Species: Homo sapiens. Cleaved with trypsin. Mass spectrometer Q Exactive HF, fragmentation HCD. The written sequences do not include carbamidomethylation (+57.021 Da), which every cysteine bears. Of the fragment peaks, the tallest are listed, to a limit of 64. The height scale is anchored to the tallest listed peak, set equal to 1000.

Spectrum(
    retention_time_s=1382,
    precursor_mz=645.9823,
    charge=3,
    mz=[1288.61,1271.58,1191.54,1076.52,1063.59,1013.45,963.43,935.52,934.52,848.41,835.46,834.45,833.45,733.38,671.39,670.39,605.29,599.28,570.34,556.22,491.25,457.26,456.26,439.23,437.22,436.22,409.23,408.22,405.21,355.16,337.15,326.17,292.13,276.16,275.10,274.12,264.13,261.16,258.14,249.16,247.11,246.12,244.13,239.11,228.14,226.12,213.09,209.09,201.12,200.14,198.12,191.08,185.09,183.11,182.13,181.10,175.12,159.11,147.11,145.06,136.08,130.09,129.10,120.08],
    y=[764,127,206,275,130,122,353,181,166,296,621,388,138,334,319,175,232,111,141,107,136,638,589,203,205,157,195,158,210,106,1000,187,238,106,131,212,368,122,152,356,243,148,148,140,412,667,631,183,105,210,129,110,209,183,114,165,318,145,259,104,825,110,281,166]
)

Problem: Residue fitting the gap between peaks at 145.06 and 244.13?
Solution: The spacing comes out at 99.07. That corresponds to valine (V), residue mass 99.07.

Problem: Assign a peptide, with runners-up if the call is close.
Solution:
- GSVQYLPDLDDKNSQEK	99%

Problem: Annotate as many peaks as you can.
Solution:
129.10: y1-H2O+
130.09: y1-NH3+
136.08: immonium Y
145.06: b2+
147.11: y1+
226.12: b3-H2O+
244.13: b3+
246.12: y4++
258.14: y2-H2O+
276.16: y2+
326.17: int. LPD
355.16: b4-NH3+
405.21: int. QYL
491.25: y4+
556.22: int. PDLDD
605.29: y5+
733.38: y6+
848.41: y7+
963.43: y8+
1076.52: y9+
1191.54: y10+
1271.58: y11-NH3+
1288.61: y11+

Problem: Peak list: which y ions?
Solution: y1, y2, y4, y5, y6, y7, y8, y9, y10 and y11.

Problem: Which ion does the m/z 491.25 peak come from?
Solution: That peak, m/z 491.25, is y4+: the last 4 residues (SQEK), charge 1+.